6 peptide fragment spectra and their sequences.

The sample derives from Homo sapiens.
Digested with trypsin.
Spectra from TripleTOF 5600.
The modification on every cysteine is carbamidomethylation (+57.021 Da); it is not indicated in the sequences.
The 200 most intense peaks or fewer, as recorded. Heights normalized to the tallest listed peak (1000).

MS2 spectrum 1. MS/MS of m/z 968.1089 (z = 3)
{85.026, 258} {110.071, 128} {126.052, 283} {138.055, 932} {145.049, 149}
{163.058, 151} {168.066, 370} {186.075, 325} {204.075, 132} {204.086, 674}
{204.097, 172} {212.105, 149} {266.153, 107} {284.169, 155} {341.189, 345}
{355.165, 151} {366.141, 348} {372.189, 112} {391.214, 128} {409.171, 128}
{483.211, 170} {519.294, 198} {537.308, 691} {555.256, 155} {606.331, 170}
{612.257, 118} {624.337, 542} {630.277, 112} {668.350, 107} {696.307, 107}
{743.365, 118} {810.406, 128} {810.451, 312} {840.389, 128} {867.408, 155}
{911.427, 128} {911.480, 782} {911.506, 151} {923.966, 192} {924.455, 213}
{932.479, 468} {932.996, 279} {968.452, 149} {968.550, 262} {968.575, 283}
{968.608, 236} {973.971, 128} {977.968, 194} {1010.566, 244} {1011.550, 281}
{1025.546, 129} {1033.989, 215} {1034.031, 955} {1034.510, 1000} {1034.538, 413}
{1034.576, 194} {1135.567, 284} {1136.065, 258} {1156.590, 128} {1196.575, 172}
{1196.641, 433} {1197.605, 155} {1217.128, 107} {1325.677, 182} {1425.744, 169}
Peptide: IPNNTQWVTWSPVGHK plus an N-glycan near 1038 Da; its composition is open
Posterior probability: 0.90
Precursor neutral mass: 2901.305 Da
Fragment matches: 110.071 Imm-H; 138.055 HexNAc fragment; 168.066 HexNAc-2H2O; 186.075 HexNAc-H2O; 204.086 HexNAc; 284.169 y2; 341.189 y3; 366.141 HexHexNAc; 537.308 y5; 606.331 y6-H2O; 624.337 y6; 867.408 y15-NH3^2+; 911.480 y8; 932.479 Y0^2+; 1034.031 Y1^2+; 1034.538 Y1^2+ 13C; 1135.567 Y2^2+; 1136.065 Y2^2+ 13C; 1196.641 y10; 1425.744 y12

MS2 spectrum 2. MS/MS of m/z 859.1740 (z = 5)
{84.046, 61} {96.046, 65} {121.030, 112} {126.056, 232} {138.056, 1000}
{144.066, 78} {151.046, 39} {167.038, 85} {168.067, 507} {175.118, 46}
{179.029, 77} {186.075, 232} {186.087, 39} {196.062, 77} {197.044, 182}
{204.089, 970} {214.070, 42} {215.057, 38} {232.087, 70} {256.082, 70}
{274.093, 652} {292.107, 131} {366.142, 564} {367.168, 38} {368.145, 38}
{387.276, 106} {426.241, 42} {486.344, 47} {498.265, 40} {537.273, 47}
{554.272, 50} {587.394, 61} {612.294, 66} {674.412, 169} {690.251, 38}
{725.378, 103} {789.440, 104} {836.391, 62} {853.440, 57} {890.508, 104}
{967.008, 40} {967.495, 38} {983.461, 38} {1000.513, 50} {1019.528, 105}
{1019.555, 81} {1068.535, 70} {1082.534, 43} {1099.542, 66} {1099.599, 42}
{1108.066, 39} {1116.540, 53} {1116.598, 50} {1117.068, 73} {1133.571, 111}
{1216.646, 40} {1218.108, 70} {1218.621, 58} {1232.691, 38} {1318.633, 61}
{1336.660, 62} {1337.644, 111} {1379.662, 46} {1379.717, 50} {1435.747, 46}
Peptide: LDAPTNLQFVNETDSTVLVR carrying about 2060 Da of N-glycan of unsettled composition
Posterior probability: 0.90
Precursor neutral mass: 4290.834 Da
Fragment matches: 84.046 Imm-E-H2O; 138.056 HexNAc fragment; 144.066 HexNAc fragment; 168.067 HexNAc-2H2O; 175.118 y1; 186.075 HexNAc-H2O; 204.089 HexNAc; 274.093 NeuAc-H2O; 292.107 NeuAc; 366.142 HexHexNAc; 387.276 y3; 486.344 y4; 498.265 b5; 587.394 y5; 612.294 b6; 674.412 y6; 725.378 b7; 789.440 y7; 853.440 b8; 890.508 y8; 967.008 y17^2+; 1000.513 b9; 1019.528 y9; 1082.534 b10-NH3; 1099.599 b10; 1116.540 y10-NH3; 1116.598 Y0^2+; 1133.571 y10; 1218.108 Y1^2+; 1379.717 y12

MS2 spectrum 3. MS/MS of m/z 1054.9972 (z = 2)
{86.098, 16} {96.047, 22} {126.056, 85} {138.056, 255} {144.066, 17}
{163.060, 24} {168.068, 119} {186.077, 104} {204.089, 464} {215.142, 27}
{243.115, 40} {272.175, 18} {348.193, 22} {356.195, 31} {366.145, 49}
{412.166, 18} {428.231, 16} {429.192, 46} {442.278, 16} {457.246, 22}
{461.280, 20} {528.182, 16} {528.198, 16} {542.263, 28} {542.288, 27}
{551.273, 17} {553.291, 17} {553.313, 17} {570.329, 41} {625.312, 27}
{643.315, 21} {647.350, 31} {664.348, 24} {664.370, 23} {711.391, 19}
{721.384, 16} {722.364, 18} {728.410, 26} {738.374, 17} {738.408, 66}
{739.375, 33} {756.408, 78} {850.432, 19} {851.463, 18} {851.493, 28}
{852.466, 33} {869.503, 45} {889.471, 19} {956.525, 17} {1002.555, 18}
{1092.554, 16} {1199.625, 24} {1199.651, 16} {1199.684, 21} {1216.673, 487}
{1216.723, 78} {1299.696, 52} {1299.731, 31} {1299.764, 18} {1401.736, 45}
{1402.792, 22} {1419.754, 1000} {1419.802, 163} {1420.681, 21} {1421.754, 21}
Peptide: LTINQWISN(HexNAc2Hex3)K
Posterior probability: 0.90
Chemical formula: C89H145N17O41 | Theoretical neutral mass: 2107.9784 Da | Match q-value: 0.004 | Precursor neutral mass: 2107.980 Da
Fragment matches: 86.098 Imm-L/I; 138.056 HexNAc fragment; 144.066 HexNAc fragment; 168.068 HexNAc-2H2O; 186.077 HexNAc-H2O; 204.089 HexNAc; 215.142 b2; 348.193 y3; 356.195 int INQ; 366.145 HexHexNAc; 429.192 int NQW; 457.246 int TINQ; 461.280 y4; 528.198 Hex2HexNAc; 553.291 b5-NH3; 570.329 b5; 647.350 y5; 738.408 b6-H2O; 739.375 b6-NH3; 756.408 b6; 851.463 b7-H2O; 852.466 b7-NH3; 869.503 b7; 956.525 b8; 1002.555 y8; 1216.673 Y0; 1419.754 Y1

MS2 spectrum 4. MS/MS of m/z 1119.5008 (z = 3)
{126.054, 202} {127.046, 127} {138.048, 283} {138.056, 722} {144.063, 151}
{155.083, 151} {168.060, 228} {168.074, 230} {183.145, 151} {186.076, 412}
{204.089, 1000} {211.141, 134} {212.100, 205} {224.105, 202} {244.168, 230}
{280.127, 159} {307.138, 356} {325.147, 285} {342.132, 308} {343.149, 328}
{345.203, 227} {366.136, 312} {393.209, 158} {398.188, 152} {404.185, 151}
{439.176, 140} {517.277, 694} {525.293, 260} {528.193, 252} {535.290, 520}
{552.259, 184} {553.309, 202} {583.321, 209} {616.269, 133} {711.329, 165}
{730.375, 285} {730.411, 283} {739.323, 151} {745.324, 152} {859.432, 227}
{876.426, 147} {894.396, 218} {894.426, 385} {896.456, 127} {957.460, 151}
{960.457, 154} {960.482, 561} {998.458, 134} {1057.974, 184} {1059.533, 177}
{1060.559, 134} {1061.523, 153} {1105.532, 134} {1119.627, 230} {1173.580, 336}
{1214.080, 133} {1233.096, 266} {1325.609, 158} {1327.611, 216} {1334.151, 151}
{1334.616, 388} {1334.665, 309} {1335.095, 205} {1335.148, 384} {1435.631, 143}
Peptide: GPSTPLPEDPNWN(HexNAc2Hex3)VTEFHTTPK
Posterior probability: 0.90
Chemical formula: C145H218N30O61 | Theoretical neutral mass: 3355.4879 Da | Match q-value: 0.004 | Precursor neutral mass: 3355.481 Da
Fragment matches: 138.056 HexNAc fragment; 144.063 HexNAc fragment; 155.083 b2; 186.076 HexNAc-H2O; 204.089 HexNAc; 224.105 b3-H2O; 244.168 y2; 325.147 b4-H2O; 342.132 int PED; 366.136 HexHexNAc; 528.193 Hex2HexNAc; 535.290 b6-H2O; 553.309 b6; 583.321 y5; 730.375 y6; 859.432 y7; 876.426 b9-H2O; 894.426 b9; 957.460 Y2^3+; 960.482 y8; 1059.533 y9; 1061.523 y18^2+; 1105.532 b11; 1173.580 y10; 1334.151 Y1^2+

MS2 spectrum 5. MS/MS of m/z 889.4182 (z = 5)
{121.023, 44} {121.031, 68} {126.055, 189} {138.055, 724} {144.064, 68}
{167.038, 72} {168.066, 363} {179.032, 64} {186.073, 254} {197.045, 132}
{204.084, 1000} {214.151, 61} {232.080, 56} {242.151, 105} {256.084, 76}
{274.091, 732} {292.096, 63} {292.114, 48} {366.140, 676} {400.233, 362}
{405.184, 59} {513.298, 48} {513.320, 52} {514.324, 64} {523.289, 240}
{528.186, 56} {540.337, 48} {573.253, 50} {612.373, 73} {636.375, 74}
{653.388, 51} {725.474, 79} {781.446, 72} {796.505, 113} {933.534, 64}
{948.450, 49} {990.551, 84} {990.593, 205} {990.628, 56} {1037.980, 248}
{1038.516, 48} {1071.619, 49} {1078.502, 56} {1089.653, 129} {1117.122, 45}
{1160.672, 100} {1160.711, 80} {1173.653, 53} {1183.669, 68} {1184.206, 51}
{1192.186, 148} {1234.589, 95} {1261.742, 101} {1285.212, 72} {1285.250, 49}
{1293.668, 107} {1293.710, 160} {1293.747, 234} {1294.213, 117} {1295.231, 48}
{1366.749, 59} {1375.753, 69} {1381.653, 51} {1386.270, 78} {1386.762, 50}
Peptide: QLINALQINNTAVGHALVLPAGR, glycosylated (about 2060 Da of glycan, composition uncertain)
Posterior probability: 0.90
Precursor neutral mass: 4442.055 Da
Fragment matches: 138.055 HexNAc fragment; 144.064 HexNAc fragment; 168.066 HexNAc-2H2O; 186.073 HexNAc-H2O; 204.084 HexNAc; 214.151 a2; 242.151 b2; 274.091 NeuAc-H2O; 366.140 HexHexNAc; 400.233 y4; 513.320 y5; 523.289 b5-NH3; 528.186 Hex2HexNAc; 612.373 y6; 636.375 b6-NH3; 653.388 b6; 725.474 y7; 781.446 b7; 796.505 y8; 990.593 y10; 1071.619 y21^2+; 1089.653 y11; 1160.672 y12; 1192.186 Y0^2+; 1261.742 y13; 1293.710 Y1^2+; 1294.213 Y1^2+ 13C; 1366.749 Y1+Fuc^2+; 1375.753 b13-H2O

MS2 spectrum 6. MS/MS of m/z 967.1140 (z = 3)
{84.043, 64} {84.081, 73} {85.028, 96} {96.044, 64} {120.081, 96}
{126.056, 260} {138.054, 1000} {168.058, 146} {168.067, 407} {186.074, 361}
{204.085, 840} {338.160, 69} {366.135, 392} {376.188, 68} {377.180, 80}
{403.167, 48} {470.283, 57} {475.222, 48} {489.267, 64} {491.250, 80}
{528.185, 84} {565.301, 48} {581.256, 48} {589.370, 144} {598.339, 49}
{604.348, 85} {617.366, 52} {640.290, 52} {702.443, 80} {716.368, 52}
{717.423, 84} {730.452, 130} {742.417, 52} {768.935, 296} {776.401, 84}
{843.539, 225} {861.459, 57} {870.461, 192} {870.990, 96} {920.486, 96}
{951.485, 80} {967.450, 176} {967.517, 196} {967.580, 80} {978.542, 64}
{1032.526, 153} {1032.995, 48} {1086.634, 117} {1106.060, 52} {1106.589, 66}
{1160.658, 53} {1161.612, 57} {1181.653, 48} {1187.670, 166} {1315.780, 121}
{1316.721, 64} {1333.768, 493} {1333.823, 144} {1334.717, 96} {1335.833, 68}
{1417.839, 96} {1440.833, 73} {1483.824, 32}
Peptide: KLDFIILNETK carrying about 1566 Da of N-glycan of unsettled composition
Posterior probability: 0.90
Precursor neutral mass: 2898.320 Da
Fragment matches: 84.081 Imm-K-NH3; 120.081 Imm-F; 138.054 HexNAc fragment; 168.067 HexNAc-2H2O; 186.074 HexNAc-H2O; 204.085 HexNAc; 366.135 HexHexNAc; 376.188 int LDF; 470.283 b8-H2O^2+; 491.250 y4; 528.185 Hex2HexNAc; 617.366 b5; 717.423 y6; 730.452 b6; 768.935 Y1^2+; 843.539 b7; 870.461 Y2^2+; 951.485 Y3^2+; 1032.526 Y4^2+; 1086.634 b9; 1187.670 b10; 1333.768 Y0